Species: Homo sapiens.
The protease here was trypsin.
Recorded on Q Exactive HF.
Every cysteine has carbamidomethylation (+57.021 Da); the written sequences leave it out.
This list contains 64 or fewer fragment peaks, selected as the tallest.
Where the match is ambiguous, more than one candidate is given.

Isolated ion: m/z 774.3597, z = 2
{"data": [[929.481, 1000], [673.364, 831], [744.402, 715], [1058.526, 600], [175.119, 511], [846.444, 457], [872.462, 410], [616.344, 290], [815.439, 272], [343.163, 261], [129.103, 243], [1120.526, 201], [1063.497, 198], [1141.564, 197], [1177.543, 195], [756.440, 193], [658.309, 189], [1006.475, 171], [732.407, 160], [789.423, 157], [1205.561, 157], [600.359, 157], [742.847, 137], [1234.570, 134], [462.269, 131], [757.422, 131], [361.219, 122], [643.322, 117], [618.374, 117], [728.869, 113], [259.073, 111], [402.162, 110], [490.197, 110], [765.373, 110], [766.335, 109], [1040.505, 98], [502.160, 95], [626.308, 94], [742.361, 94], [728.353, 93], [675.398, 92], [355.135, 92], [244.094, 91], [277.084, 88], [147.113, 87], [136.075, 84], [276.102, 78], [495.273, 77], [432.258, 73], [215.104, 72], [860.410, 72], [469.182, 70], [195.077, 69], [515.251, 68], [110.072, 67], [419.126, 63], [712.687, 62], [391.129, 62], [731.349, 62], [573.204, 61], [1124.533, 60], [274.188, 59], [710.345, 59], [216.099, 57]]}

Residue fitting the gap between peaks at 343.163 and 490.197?
They sit 147.034 apart, and that matches methionine (M) with oxidation (residue mass 147.035).

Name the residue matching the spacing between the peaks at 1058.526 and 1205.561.
It works out to 147.035, which fits methionine (M) with oxidation (residue mass 147.035).

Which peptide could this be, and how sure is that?
VDQM(+15.99)EGGAAGPSASVR (confidence 0.99)

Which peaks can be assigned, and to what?
y1 at 175.12, y2 at 274.19, y3 at 361.22, y4 at 432.26, y6 at 616.34, y7 at 673.36, y8 at 744.40, y9 at 815.44, y10 at 872.46, y11 at 929.48, y12 at 1058.53, y13 at 1205.56, b2 at 215.10, b3 at 343.16, b4 at 490.20, y12-H2O at 1040.51, y13-CH4SO at 1141.56, y14-H2O++ at 658.31, prec-CH4SO++ at 742.36, int(DQ-CO) at 216.10, int(DQ) at 244.09, int(M(+15.99)E-H2O) at 259.07, int(QM(+15.99)) at 276.10, int(M(+15.99)E) at 277.08, int(DQM(+15.99)) at 391.13